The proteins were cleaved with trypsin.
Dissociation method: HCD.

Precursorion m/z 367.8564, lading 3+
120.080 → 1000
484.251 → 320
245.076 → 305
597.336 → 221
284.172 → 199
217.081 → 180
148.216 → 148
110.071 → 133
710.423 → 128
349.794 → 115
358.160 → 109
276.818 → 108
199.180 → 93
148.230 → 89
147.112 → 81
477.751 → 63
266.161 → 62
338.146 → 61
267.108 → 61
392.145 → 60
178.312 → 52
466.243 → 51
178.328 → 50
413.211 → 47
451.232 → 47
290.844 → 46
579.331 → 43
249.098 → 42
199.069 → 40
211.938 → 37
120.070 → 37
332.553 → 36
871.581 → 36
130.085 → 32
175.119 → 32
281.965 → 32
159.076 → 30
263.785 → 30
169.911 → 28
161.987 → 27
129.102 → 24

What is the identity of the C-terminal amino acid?
Lysine, K.

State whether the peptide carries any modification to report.
No, none.

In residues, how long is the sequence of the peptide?
Number of residues: 9.

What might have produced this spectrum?
FDELLAEHK
Reliability: 0.99

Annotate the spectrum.
- imm(H), 110.07
- imm(F), 120.08
- y1-H2O, 129.10
- y1-NH3, 130.09
- y1, 147.11
- int. DE-CO, 217.08
- int. DE, 245.08
- int. EH-H2O, 249.10
- y2-H2O, 266.16
- int. EH, 267.11
- y2, 284.17
- int. AEH, 338.15
- int. DEL, 358.16
- b3, 392.15
- y3, 413.21
- int. LAEH, 451.23
- y4-H2O, 466.24
- y8^2, 477.75
- y4, 484.25
- y5-H2O, 579.33
- y5, 597.34
- y6, 710.42